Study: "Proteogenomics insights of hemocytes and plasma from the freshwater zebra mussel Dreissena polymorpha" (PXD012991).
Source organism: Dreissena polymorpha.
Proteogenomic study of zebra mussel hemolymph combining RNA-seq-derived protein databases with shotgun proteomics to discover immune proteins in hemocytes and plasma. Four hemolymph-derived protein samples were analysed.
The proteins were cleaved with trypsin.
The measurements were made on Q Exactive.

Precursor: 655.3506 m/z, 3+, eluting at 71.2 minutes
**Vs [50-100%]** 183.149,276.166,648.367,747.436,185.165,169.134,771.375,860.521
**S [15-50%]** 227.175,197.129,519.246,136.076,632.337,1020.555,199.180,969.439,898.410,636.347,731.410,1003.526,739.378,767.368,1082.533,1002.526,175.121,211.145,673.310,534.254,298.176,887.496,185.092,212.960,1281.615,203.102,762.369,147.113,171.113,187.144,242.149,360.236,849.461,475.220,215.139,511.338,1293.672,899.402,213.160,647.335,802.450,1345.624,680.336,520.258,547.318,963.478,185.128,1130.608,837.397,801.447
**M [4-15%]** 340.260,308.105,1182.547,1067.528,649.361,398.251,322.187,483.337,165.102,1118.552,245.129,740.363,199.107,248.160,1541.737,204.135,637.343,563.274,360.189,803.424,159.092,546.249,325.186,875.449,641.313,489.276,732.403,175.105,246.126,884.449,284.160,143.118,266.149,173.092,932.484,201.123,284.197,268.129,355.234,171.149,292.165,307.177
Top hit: IVPIPVYDAM[Oxidation]NVFEGRK - 99%
Theoretical neutral mass: 1963.0237 Da
Bonds covered: 10 of 16
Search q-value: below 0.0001
Source protein: ALIX V-shaped domain-containing protein (DPMN_056792, A0A9D4HTJ0)
Protein positions: 21-37
Neutral mass: 1963.030 Da
Assigned peaks: {"185.165": "a2", "771.375": "y13++", "136.076": "Y immonium", "636.347": "y5", "1003.526": "y9-CH4SO", "739.378": "y13-CH4SO++", "673.310": "y11++", "1281.615": "y11-CH4SO", "762.369": "y13-H2O++", "147.113": "y1", "360.236": "y3", "849.461": "y7", "213.160": "b2", "1345.624": "y11", "1182.547": "y10", "1067.528": "y9", "1118.552": "y10-CH4SO", "1541.737": "y13", "641.313": "y11-CH4SO++", "489.276": "y4"}